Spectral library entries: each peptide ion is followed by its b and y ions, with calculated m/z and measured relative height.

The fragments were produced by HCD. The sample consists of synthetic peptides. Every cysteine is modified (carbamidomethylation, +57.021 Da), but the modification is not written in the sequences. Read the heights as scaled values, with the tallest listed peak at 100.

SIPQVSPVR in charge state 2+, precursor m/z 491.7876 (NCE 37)
175.119 = 16 = y1; 201.123 = 7 = b2; 229.640 = 3 = y4++; 343.203 = 2 = y6++; 371.240 = 13 = y3
391.730 = 34 = y7++; 458.272 = 46 = y4; 557.341 = 100 = y5; 685.399 = 61 = y6; 782.452 = 65 = y7

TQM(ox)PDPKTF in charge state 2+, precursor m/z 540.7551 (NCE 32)
166.086 = 15 = y1; 230.114 = 84 = b2; 267.134 = 20 = y2; 352.684 = 3 = y6++; 377.149 = 30 = b3
395.229 = 6 = y3; 426.202 = 10 = y7++; 458.216 = 5 = b8++; 492.282 = 100 = y4; 589.229 = 7 = b5
607.309 = 5 = y5; 704.361 = 52 = y6; 814.376 = 2 = b7; 851.397 = 35 = y7; 915.424 = 5 = b8

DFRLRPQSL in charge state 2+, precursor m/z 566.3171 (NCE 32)
132.102 = 2 = y1; 219.134 = 3 = y2; 419.204 = 2 = b3; 435.269 = 2 = y7++; 444.245 = 4 = y4
500.770 = 2 = b8++; 508.804 = 100 = y8++; 600.346 = 3 = y5; 688.389 = 2 = b5; 713.430 = 5 = y6

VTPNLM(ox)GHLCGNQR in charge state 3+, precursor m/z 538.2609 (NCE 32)
175.119 = 15 = y1; 201.123 = 45 = b2; 303.178 = 3 = y2; 317.640 = 2 = y5++; 374.182 = 5 = y6++
417.220 = 3 = y3; 442.711 = 9 = y7++; 471.222 = 13 = y8++; 474.242 = 18 = y4; 544.740 = 18 = y9++
601.282 = 42 = y10++; 634.273 = 38 = y5; 658.303 = 56 = y11++; 706.830 = 100 = y12++; 719.832 = 2 = b13++
729.360 = 1 = b7; 747.357 = 24 = y6; 757.354 = 5 = y13++; 884.416 = 8 = y7; 941.437 = 20 = y8
1088.472 = 5 = y9; 1201.557 = 2 = y10

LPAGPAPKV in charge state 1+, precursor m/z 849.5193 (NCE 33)
211.144 = 11 = b2; 246.181 = 9 = y2; 282.181 = 9 = b3; 339.203 = 19 = b4; 343.234 = 100 = y3
414.271 = 8 = y4; 436.255 = 7 = b5; 507.293 = 78 = b6; 511.324 = 38 = y5; 568.345 = 79 = y6
604.345 = 3 = b7; 639.382 = 25 = y7; 732.440 = 23 = b8; 736.435 = 74 = y8

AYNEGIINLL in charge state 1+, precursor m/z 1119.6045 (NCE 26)
235.108 = 1 = b2; 245.186 = 4 = y2; 349.151 = 7 = b3; 359.229 = 5 = y3; 472.313 = 11 = y4
478.193 = 15 = b4; 535.215 = 36 = b5; 585.397 = 3 = y5; 642.419 = 5 = y6; 648.299 = 100 = b6
761.383 = 44 = b7; 771.461 = 5 = y7; 875.426 = 36 = b8; 885.504 = 6 = y8; 988.510 = 88 = b9

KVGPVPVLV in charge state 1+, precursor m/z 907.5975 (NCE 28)
228.171 = 2 = b2; 231.170 = 6 = y2; 285.192 = 2 = b3; 382.245 = 4 = b4; 427.292 = 71 = y4
481.313 = 100 = b5; 578.366 = 5 = b6; 623.413 = 11 = y6; 677.434 = 57 = b7; 680.434 = 29 = y7
779.503 = 12 = y8; 790.519 = 48 = b8

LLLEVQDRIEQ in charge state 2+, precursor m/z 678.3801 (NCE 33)
147.076 = 19 = y1; 227.175 = 100 = b2; 276.119 = 3 = y2; 340.259 = 12 = b3; 444.233 = 2 = y7++
469.302 = 10 = b4; 545.304 = 15 = y4; 660.331 = 21 = y5; 788.390 = 58 = y6; 887.458 = 66 = y7
967.557 = 10 = b8; 1016.501 = 71 = y8; 1080.641 = 3 = b9; 1129.585 = 83 = y9; 1209.684 = 7 = b10
1242.669 = 8 = y10

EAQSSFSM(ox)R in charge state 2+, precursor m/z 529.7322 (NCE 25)
175.119 = 14 = y1; 201.087 = 6 = b2; 322.154 = 8 = y2; 329.146 = 15 = b3; 409.186 = 41 = y3
429.692 = 24 = y7++; 465.211 = 5 = y8++; 503.210 = 9 = b5; 556.255 = 48 = y4; 643.287 = 59 = y5
730.319 = 100 = y6; 858.377 = 18 = y7